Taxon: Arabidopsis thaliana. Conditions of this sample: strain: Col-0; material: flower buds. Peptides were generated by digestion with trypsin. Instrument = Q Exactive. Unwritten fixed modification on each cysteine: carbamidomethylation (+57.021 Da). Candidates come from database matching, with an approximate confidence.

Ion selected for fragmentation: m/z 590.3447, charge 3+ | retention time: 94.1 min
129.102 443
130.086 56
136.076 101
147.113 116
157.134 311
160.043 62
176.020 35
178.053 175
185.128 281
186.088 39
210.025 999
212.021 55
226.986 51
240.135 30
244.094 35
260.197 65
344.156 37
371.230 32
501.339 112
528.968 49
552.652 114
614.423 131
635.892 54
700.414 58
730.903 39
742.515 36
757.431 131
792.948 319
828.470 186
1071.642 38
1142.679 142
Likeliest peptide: LAANEKAEAEKILQIK (confidence 0.99)
Modifications: none; Elemental formula: C78H137N21O25; Precursor mass error: +1.6 ppm; Matched intensity: 63%; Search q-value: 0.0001; Measured neutral mass: 1768.012 Da
What each peak is:
mz,ion
129.102,y1-H2O
130.086,y1-NH3
147.113,y1
157.134,a2
185.128,b2
186.088,int(AN)
244.094,int(NE)
260.197,y2
371.230,y3-NH3
501.339,y4
528.968,y14 3+
552.652,y15 3+
614.423,y5
635.892,y11 2+
700.414,y12 2+
742.515,y6
757.431,y13 2+
792.948,y14 2+
828.470,y15 2+
1071.642,y9
1142.679,y10